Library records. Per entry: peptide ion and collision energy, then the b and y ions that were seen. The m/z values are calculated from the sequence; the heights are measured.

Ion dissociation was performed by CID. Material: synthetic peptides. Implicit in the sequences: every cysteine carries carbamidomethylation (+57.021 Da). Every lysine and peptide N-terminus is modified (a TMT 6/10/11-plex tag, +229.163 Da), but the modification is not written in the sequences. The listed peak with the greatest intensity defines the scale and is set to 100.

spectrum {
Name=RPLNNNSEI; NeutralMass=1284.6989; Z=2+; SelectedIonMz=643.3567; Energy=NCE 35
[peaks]
355.729 / 2 (b4^2),
386.271 / 11 (b1),
412.751 / 4 (b5^2),
469.772 / 10 (b6^2),
513.288 / 11 (b7^2),
577.809 / 100 (b8^2),
596.408 / 3 (b3),
710.451 / 3 (b4),
824.494 / 2 (b5),
900.442 / 9 (y8),
938.537 / 3 (b6),
1025.569 / 3 (b7),
1154.612 / 1 (b8)
}

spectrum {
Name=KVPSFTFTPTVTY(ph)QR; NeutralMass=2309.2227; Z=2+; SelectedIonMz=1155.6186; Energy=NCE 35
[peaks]
472.716 / 3 (y7^2),
523.239 / 1 (y8^2),
546.207 / 8 (y3),
587.428 / 97 (b1),
596.774 / 1 (y9^2),
633.387 / 1 (b7^2),
647.255 / 12 (y4),
683.910 / 5 (b8^2),
686.497 / 100 (b2),
720.832 / 1 (y11^2),
732.437 / 8 (b9^2),
746.323 / 10 (y5),
764.348 / 3 (y12^2),
782.961 / 7 (b10^2),
783.549 / 9 (b3),
812.874 / 5 (y13^2),
832.495 / 4 (b11^2),
847.371 / 17 (y6),
862.408 / 1 (y14^2),
870.581 / 14 (b4),
883.019 / 7 (b12^2),
944.424 / 60 (y7),
1004.534 / 7 (b13^2),
1017.650 / 19 (b5),
1045.471 / 21 (y8),
1068.563 / 20 (b14^2),
1118.697 / 33 (b6),
1192.540 / 11 (y9),
1265.766 / 19 (b7),
1293.588 / 12 (y10),
1366.813 / 26 (b8),
1440.656 / 3 (y11),
1527.688 / 27 (y12),
1564.914 / 4 (b10),
1624.741 / 28 (y13),
1663.982 / 6 (b11),
1723.809 / 3 (y14)
}

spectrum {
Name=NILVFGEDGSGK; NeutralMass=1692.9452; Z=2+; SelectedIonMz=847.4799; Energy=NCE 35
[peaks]
344.213 / 14 (b1),
376.276 / 16 (y1),
433.297 / 5 (y2),
457.297 / 23 (b2),
513.259 / 1 (y8^2),
520.329 / 4 (y3),
570.381 / 39 (b3),
577.351 / 100 (y4),
619.335 / 1 (y10^2),
669.450 / 44 (b4),
675.877 / 3 (y11^2),
692.378 / 27 (y5),
816.518 / 39 (b5),
821.420 / 6 (y6),
873.540 / 7 (b6),
878.442 / 25 (y7),
1002.582 / 22 (b7),
1025.510 / 49 (y8),
1117.609 / 77 (b8),
1124.578 / 26 (y9),
1174.631 / 3 (b9),
1237.663 / 18 (y10),
1261.663 / 2 (b10),
1318.684 / 12 (b11),
1350.747 / 6 (y11)
}

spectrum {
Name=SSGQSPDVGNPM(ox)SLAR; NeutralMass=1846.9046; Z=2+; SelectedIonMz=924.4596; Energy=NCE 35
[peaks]
317.202 / 4 (b1),
359.240 / 1 (y3),
404.234 / 4 (b2),
446.272 / 3 (y4),
461.256 / 4 (b3),
586.790 / 1 (y11^2),
589.314 / 15 (b4),
676.346 / 26 (b5),
690.360 / 11 (y6),
804.403 / 4 (y7),
861.425 / 12 (y8),
888.426 / 100 (b7),
960.493 / 60 (y9),
987.494 / 16 (b8),
1044.516 / 4 (b9),
1075.520 / 2 (y10),
1158.559 / 26 (b10),
1172.573 / 18 (y11),
1259.605 / 10 (y12),
1387.663 / 1 (y13),
1402.647 / 2 (b12),
1444.685 / 3 (y14),
1531.717 / 5 (y15),
1602.763 / 1 (b14),
1673.800 / 4 (b15)
}

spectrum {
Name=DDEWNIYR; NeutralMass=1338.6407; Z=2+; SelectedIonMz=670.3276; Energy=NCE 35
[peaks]
338.182 / 6 (y2),
345.197 / 25 (b1),
451.266 / 6 (y3),
460.224 / 100 (b2),
565.309 / 8 (y4),
589.267 / 56 (b3),
751.389 / 61 (y5),
775.346 / 17 (b4),
880.431 / 91 (y6),
889.389 / 74 (b5),
995.458 / 34 (y7),
1002.473 / 58 (b6),
1165.536 / 30 (b7)
}